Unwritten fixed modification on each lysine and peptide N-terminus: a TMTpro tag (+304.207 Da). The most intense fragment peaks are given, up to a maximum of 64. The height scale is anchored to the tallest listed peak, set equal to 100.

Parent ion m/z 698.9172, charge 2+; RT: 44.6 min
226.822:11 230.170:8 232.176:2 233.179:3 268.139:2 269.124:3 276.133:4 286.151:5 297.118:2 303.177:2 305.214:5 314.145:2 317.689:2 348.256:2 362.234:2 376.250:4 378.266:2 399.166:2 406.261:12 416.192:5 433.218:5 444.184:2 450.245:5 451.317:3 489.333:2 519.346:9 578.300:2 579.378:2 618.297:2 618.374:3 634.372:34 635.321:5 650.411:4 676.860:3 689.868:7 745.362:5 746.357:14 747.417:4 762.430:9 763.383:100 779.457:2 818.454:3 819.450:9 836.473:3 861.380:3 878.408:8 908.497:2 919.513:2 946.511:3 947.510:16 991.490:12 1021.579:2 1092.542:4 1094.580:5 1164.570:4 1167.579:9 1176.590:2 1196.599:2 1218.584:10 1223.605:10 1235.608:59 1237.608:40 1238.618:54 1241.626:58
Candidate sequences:
  AIEEAQK, probable
Mods: only the fixed ones
Chemical formula: C49[13C]14H107N11[15N]4O19
Theoretical neutral mass: 1395.8219 Da
Source protein: Putative xanthine dehydrogenase accessory factor (XdhC, Q6MJY1)
Species: Bdellovibrio bacteriovorus
Residues the ladder does not order: none
Peak labels: 305.214 [intact tag]; 348.256 [a1]; 376.250 [b1]; 451.317 [y1]; 489.333 [b2]; 579.378 [y2]; 618.374 [b3]; 650.411 [y3]; 747.417 [b4]; 762.430 [y4-NH3]; 779.457 [y4]; 818.454 [b5]; 908.497 [y5]; 946.511 [b6]; 1021.579 [y6]
Likely co-fragmented peptide: TLDQGQFQR, charge 2, m/z 698.88; its peaks: 303.177 [y2]; 450.245 [y3]; 519.346 [b2]; 578.300 [y4]; 634.372 [b3]; 635.321 [y5]; 763.383 [y6]; 819.450 [b5]; 878.408 [y7]; 947.510 [b6]; 991.490 [y8]; 1094.580 [b7]

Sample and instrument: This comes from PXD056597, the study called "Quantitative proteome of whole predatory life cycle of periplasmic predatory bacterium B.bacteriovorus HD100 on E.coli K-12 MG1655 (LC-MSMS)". The specimen is from Bdellovibrio bacteriovorus HD100. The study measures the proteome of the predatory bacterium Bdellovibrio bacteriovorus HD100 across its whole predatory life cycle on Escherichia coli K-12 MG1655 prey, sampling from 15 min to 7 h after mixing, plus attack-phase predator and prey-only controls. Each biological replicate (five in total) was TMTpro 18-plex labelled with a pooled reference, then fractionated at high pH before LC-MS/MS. Sample details: strain: HD100 and K-12 MG1655; material: cell pellet; genotype: wild type; medium: Ca/HEPES buffer. The enzyme used for digestion was trypsin. The measurements were made on Orbitrap Fusion Lumos.